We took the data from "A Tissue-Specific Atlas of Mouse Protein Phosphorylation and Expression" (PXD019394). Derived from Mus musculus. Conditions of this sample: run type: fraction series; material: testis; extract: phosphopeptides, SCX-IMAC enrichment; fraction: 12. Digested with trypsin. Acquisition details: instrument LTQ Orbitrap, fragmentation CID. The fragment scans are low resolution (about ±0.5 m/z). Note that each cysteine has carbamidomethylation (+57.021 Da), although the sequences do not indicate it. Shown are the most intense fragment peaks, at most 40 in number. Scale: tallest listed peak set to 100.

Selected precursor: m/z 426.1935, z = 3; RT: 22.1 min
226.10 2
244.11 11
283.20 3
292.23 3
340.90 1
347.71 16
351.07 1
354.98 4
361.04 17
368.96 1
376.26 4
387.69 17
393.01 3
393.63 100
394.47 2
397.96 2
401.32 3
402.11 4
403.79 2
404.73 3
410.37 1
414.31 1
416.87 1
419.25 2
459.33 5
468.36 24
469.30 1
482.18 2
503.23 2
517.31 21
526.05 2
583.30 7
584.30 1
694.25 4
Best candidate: SRGPAGGPDGT(ph)PK [confident]
PTMs: phosphorylation on T11 | Mass error: -1.7 ppm | Intensity explained: 71% | Backbone bonds with an ion: 3 of 12 | Taxon: Mus musculus | Order not shown by the fragments: S1-A5, P8-K13
What each peak is:
226.10 2 unknown
244.11 11 y2 or b2
283.20 3 unknown
292.23 3 b7++
340.90 1 unknown
347.71 16 y6++
351.07 1 unknown
354.98 4 unknown
361.04 17 unknown
368.96 1 unknown
376.26 4 y7++
387.69 17 unknown
393.01 3 unknown
393.63 100 p-H3PO4+++
394.47 2 unknown
397.96 2 unknown
401.32 3 unknown
402.11 4 unknown
403.79 2 unknown
404.73 3 y8++
410.37 1 unknown
414.31 1 unknown
416.87 1 unknown
419.25 2 unknown
459.33 5 unknown
468.36 24 b11-H3PO4++ or y11-H3PO4++
469.30 1 unknown
482.18 2 unknown
503.23 2 unknown
517.31 21 y11++ or b11++
526.05 2 unknown
583.30 7 b7
584.30 1 b7 isotope
694.25 4 y6